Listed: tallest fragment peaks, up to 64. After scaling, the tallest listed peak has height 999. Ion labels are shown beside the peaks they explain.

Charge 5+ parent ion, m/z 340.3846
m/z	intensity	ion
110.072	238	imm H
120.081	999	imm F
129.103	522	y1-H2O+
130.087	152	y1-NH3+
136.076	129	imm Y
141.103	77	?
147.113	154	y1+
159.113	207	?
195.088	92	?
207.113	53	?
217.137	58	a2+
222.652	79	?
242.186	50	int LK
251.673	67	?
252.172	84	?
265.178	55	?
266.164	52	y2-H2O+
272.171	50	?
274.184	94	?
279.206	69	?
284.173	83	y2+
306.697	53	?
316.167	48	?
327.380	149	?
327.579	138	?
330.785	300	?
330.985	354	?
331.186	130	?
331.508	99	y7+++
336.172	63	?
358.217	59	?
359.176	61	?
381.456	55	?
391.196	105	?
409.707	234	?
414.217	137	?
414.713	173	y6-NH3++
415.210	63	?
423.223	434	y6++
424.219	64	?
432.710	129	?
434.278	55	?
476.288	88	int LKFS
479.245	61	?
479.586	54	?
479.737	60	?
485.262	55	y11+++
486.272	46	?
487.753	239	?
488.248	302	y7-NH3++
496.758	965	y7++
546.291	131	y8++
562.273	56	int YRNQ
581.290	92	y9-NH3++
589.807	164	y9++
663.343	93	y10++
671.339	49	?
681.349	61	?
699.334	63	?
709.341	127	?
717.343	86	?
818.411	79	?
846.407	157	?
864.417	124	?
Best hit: MLKFSVFYRNQHK
Confidence: firm
Molecular formula: C79H120N22O18S
Theoretical neutral mass: 1696.8872 Da
Precursor error: -0.3 ppm
Explained intensity: 54%
From protein: Phytanoyl-CoA hydroxylase-interacting protein-like (PHYHIPL, Q96FC7)
Residues: 180-192
Species: Homo sapiens
Observed mass: 1696.887 Da
Order not shown by the fragments: M1-L2, Y8-Q11

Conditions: The sample originates from Homo sapiens. Proteolysis was carried out with trypsin. The method of fragmentation was HCD.